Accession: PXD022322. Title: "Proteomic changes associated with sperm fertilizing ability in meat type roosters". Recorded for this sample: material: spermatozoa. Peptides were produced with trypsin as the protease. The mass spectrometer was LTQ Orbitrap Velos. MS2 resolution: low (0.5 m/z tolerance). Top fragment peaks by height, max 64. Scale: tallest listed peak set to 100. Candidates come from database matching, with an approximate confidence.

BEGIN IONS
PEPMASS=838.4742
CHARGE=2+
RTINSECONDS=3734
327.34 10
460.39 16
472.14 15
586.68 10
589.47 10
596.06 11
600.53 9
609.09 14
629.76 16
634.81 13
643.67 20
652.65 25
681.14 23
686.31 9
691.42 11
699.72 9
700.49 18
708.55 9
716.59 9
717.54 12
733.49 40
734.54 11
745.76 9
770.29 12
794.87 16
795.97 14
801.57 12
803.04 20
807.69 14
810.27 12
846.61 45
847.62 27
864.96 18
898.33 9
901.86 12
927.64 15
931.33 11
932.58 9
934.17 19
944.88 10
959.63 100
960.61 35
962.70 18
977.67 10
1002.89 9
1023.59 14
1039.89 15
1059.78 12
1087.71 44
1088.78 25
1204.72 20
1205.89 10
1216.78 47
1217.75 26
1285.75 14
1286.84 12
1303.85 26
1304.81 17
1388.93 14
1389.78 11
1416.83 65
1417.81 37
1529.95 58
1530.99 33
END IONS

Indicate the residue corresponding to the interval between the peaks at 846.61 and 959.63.
Delta = 113.02; match: leucine or isoleucine (L/I) (residue mass 113.08).

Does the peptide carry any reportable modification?
No.

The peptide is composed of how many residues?
Residues: 14.

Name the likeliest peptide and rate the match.
SVERFNILQESLIK, firm, 99%

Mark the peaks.
b8 959.63; b12 1416.83; b13 1529.95; b10 1216.78; b7 846.61; b9 1087.71; b6 733.49; b12 iso1 1417.81; b8 iso1 960.61; b13 iso1 1530.99; b7 iso1 847.62; b11 1303.85; b10 iso1 1217.75; b11 2+ 652.65; b9 iso1 1088.78; y11 2+ 681.14; y10 1204.72; y6-NH3 700.49; b11 iso1 1304.81; y4 460.39; b11-H2O 1285.75; b10 2+ 609.09; y6 717.54; b11-H2O iso1 1286.84; b6 iso1 734.54; y5 589.47; y10 iso1 1205.89; y12 2+ 745.76

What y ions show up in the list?
y4, y5, y6, y10, y11 and y12.

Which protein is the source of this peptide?
Myotubularin-related protein 9 (MTMR9, A0A8V0YK87), residues 268 to 281 (other genes whose proteins hold it: 1).